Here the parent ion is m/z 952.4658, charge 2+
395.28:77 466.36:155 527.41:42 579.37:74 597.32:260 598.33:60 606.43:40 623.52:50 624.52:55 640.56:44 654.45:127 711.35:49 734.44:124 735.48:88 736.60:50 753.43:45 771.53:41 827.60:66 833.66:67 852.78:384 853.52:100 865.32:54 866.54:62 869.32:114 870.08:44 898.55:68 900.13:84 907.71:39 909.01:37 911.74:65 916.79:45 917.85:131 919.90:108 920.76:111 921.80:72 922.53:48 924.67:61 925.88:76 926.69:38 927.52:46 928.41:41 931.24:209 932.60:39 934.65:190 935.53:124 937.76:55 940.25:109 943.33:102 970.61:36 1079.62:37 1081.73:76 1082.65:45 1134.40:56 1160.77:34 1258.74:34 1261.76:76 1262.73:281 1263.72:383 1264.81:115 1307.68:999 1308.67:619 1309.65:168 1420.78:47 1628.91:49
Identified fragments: 1307.68 [y11], 1308.67 [y11 iso1], 852.78 [y15++], 597.32 [b6], 934.65 [y8], 466.36 [b5-H2O], 654.45 [y11++], 935.53 [y8 iso1], 734.44 [y6], 943.33 [precursor-H2O++], 395.28 [b4-H2O], 1081.73 [y9], 579.37 [b6-H2O], 598.33 [b6 iso1], 1420.78 [y12], 1082.65 [y9 iso1], 606.43 [y5], 970.61 [b9]
Peptide matches:
1. EAPDALPEFTVQM(ox)GNLR: high
Formula: C82H130N22O28S
Intensity explained: 49%
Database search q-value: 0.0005
Source protein: Plexin-B1 (Plxnb1, Q8CJH3)
Residues: 1437-1453
Taxon: Mus musculus
Stretches of unproven order: E1-A2, P3-A5, P7-E8, T10-V11, M13-R17

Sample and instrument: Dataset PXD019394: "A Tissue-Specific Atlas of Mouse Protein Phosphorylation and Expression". The sample originates from Mus musculus. The proteins had been digested by trypsin. Tandem mass spectra were obtained on LTQ Orbitrap by means of CID fragmentation. Fragments were measured at unit resolution, so match them within 0.5 m/z.